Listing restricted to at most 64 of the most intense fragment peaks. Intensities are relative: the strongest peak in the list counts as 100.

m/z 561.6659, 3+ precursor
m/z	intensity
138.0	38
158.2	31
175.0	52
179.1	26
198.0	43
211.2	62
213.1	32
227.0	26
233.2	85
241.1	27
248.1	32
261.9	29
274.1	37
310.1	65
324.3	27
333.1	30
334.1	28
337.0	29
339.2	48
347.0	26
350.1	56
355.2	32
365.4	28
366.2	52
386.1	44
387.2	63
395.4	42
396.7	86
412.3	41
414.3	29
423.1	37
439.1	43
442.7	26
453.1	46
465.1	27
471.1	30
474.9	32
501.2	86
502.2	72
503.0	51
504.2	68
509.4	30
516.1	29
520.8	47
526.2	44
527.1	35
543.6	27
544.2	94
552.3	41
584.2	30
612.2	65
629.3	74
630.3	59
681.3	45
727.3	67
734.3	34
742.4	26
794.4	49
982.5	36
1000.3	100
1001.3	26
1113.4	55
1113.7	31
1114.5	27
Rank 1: FIPLVLEEIQNLVR [almost certain, 99%]
Mods: none | Error: -0.5 ppm | Intensity explained: 22% | Cleavages seen: 8 of 13 | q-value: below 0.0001 | Organism: Trichodesmium erythraeum | Observed mass: 1681.976 Da | Order taken from the database: F1-V5
Explained peaks: 175.0 y1; 274.1 y2; 387.2 y3; 501.2 y4; 629.3 y5; 742.4 y6; 1000.3 y8; 1113.4 y9; 453.1 b4-18; 552.3 b5-18; 471.1 b4 or b8(2+); 1001.3 y8 M+1

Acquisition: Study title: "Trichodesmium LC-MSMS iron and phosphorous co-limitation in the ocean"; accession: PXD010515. Species of origin: Trichodesmium erythraeum IMS101. Sample details: strain: IMS101. Cleavage enzyme: trypsin. MS/MS acquired on Orbitrap Fusion. The fragment scans are low resolution (about ±0.5 m/z).